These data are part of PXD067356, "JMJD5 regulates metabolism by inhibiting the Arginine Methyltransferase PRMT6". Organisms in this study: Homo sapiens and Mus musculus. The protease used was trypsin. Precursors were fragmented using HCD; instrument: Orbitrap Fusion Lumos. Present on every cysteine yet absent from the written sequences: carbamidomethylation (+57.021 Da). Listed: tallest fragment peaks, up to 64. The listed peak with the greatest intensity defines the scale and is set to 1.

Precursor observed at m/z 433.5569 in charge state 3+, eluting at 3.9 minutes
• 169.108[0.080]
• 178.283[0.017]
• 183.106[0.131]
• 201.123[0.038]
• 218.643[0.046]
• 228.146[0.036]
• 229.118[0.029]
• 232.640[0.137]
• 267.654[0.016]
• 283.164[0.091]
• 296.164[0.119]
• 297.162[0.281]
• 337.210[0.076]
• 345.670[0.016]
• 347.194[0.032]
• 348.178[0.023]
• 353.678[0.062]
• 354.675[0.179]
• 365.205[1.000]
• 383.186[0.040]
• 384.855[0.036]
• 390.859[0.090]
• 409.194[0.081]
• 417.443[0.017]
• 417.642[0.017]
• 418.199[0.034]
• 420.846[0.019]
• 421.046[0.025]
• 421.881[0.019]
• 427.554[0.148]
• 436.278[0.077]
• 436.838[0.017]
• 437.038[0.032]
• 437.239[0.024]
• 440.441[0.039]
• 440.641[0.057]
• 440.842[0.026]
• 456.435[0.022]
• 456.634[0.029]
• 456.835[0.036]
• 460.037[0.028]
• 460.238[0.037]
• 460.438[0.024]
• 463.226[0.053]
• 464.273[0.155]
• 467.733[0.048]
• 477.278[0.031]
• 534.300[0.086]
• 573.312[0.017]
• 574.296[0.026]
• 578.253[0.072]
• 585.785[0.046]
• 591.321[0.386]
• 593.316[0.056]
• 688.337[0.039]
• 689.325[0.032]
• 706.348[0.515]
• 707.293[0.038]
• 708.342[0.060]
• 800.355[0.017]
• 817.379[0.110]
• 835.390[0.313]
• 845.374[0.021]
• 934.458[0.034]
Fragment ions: 477.278 [y4] | 534.300 [y5 +G] | 267.654 [y5++] | 591.321 [y6 +G] | 296.164 [y6++] | 706.348 [y7 +D] | 353.678 [y7++] | 835.390 [y8 +E] | 418.199 [y8++] | 934.458 [y9 +V] | 467.733 [y9++] | 228.146 [b2 +RA] | 365.205 [b3 +H] | 183.106 [b3++] | 464.273 [b4 +V] | 232.640 [b4++] | 593.316 [b5 +E] | 297.162 [b5++] | 708.342 [b6 +D] | 354.675 [b6++] | 383.186 [b7++ +G] | 573.312 [y6-H2O] | 574.296 [y6-NH3] | 688.337 [y7-H2O] | 689.325 [y7-NH3] | 817.379 [y8-H2O] | 409.194 [y8-H2O++] | 347.194 [b3-H2O] | 348.178 [b3-NH3] | 345.670 [b6-H2O++] | 337.210 [a3] | 436.278 [a4] | 427.554 [p-H2O+++] | 201.123 [int VE-CO] | 229.118 [int VE]
Peptide candidates: {"RAHVEDGGSRSK": "almost certain, 99%"}
Modifications: none
Calculated mass: 1297.6487 Da
Precursor mass error: +0.1 ppm
Share of listed intensity explained: 81%
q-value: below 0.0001
Source protein: M-phase phosphoprotein 9 (MPHOSPH9, Q99550)
Protein positions: 308-319
Species: Homo sapiens
Observed mass: 1297.649 Da